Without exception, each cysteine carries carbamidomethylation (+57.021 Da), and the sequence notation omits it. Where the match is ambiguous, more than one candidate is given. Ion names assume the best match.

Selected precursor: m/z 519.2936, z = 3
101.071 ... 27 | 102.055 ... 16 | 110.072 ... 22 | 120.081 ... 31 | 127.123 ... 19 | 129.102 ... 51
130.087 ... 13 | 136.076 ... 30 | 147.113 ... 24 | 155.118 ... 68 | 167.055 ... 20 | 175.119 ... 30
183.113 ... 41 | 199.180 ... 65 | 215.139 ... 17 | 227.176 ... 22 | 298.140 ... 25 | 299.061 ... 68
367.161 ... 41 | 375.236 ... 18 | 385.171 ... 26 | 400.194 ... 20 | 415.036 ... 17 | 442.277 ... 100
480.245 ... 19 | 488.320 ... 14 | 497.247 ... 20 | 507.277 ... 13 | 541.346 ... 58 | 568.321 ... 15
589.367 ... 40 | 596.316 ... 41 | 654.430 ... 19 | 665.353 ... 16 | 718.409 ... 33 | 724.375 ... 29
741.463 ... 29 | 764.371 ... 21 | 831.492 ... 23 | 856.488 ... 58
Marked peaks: 175.12 -> y(1), 764.37 -> y(7), 665.35 -> y(12)++, 227.18 -> b(2), 199.18 -> a(2), 110.07 -> imm H
Rank 1: LILTLTHGTAVCTR (60%)
Precursor neutral mass: 1554.859 Da

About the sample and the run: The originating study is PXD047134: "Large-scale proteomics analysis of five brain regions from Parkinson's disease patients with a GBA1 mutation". The analysed material came from Homo sapiens. Conditions of this sample: material: brain tissue; clinical group: idiopathic Parkinson's disease. Digestion of the proteins employed trypsin. The instrument in this experiment was Q Exactive HF; ions were fragmented by HCD.